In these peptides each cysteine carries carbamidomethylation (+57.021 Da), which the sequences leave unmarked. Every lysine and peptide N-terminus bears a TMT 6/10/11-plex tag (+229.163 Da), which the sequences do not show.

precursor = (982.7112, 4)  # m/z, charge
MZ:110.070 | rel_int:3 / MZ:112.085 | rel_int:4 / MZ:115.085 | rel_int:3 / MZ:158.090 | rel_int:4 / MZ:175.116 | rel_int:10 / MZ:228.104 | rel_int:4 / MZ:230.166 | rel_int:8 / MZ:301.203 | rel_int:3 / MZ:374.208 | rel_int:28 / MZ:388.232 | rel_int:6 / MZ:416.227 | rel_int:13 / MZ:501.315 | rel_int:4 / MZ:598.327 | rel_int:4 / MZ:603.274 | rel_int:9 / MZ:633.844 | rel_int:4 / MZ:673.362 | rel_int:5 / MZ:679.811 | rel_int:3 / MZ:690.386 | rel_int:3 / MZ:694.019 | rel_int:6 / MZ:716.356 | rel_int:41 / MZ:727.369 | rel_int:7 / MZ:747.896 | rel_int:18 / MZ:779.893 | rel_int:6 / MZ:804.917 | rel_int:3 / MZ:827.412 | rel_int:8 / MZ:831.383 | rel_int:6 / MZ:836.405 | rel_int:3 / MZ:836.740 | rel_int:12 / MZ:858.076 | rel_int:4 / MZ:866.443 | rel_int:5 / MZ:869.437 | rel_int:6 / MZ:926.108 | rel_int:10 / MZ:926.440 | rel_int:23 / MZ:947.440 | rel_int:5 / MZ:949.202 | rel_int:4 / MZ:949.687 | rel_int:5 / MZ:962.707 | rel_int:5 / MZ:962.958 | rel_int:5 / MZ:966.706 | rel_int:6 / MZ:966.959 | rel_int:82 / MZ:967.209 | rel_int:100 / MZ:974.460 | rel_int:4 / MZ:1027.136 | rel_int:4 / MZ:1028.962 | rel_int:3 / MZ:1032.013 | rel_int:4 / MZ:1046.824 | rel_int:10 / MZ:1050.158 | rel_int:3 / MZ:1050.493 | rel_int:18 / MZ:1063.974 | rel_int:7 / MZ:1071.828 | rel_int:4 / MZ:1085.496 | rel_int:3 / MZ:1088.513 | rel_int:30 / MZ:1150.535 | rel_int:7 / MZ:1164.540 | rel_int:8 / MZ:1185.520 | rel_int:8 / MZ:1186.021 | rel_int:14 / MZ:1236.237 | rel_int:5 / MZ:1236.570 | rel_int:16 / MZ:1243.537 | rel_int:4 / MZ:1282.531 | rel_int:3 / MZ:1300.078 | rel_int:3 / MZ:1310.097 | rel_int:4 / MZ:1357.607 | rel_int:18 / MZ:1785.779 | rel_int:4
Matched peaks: 716.36 = y8, 1088.51 = y12, 374.21 = y4, 1357.61 = y15, 1186.02 = y25^2+ 13C, 416.23 = b2, 175.12 = y1, 603.27 = y7, 1185.52 = y25^2+, 230.17 = intact tag, 1063.97 = y23^2+, 727.37 = b5-64, 831.38 = y9, 779.89 = b12^2+, 966.71 = parent-64^4+, 388.23 = a2, 947.44 = b25^3+, 501.32 = a3, 1243.54 = y14-17, 1785.78 = y19, 112.09 = imm. R-17, 158.09 = y1-17, 301.20 = b1
Candidate sequences:
1) ADLM[Oxidation]DRLQAALDNEAGGRPAMEPGN[Deamidated]GSLDLGGDAAGR (good)
Modifications: oxidation on M4 and deamidation on N25
Molecular formula: C157[13C]4H264N49[15N]O60S2
Theoretical neutral mass: 3926.8690 Da
Error: -13.6 ppm
Matched intensity: 36%
Source protein: Heterogeneous nuclear ribonucleoprotein U (Hnrnpu, Q8VEK3)
Position in protein: 32-68
Organism: Mus musculus
Precursor neutral mass: 3926.816 Da
Residues the ladder does not order: L3-D12, N13-E14, A15-R18, P19-E22, P23-N25, G26-L28, G31-D33, A34-G36

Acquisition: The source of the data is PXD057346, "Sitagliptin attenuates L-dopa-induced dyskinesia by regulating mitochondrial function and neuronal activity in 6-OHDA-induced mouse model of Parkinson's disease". The sample under study is from Mus musculus. Sample conditions: run type: fraction series; material: striatum; mixed conditions: vehicle + L-dopa and sitagliptin + L-dopa; fraction: fraction 11. The peptides result from digestion with trypsin. Peptides were fragmented with HCD and the spectra were recorded on Orbitrap Exploris 240.